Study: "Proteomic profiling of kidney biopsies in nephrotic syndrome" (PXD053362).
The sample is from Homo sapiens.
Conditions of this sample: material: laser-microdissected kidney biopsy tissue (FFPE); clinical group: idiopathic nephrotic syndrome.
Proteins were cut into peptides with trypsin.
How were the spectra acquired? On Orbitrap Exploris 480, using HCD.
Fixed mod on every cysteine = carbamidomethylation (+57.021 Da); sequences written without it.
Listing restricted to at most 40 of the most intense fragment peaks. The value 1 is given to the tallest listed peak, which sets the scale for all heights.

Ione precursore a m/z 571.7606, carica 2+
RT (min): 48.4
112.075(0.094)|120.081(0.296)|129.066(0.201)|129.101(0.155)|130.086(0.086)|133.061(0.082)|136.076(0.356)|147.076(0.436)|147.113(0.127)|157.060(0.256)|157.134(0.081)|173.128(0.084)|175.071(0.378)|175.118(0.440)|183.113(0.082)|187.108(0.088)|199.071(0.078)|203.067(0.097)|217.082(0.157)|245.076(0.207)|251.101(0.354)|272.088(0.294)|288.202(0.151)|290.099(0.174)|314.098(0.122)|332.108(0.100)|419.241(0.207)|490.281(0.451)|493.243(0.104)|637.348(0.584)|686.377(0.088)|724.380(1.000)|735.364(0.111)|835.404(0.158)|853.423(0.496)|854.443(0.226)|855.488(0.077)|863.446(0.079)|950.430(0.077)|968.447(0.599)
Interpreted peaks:
ion	m/z
y1 +R	175.118
y2 +I	288.202
y3 +M	419.241
y4 +A	490.281
y5 +F	637.348
y6 +S	724.380
y7 +E	853.423
y8 +D	968.447
b2 +SS	175.071
b3 +D	290.099
y7-H2O	835.404
y8-H2O	950.430
b2-H2O	157.060
b3-H2O	272.088
a2	147.076
int ES-H2O	199.071
int SD	203.067
int ES	217.082
int DE	245.076
int SDE-H2O	314.098
int SDE	332.108
Imm-F	120.081
Sequences that fit: {"SSDESFAMIR": 0.99}
Elemental formula: C47H75N13O18S; Precursor mass error: -0.6 ppm; Bonds covered: 8 of 9; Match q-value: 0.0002; Source protein: Succinyl-CoA:3-ketoacid coenzyme A transferase 1, mitochondrial (OXCT1, P55809); Observed mass: 1141.507 Da; Specificity: one end was not made by the enzyme; Order taken from the database: none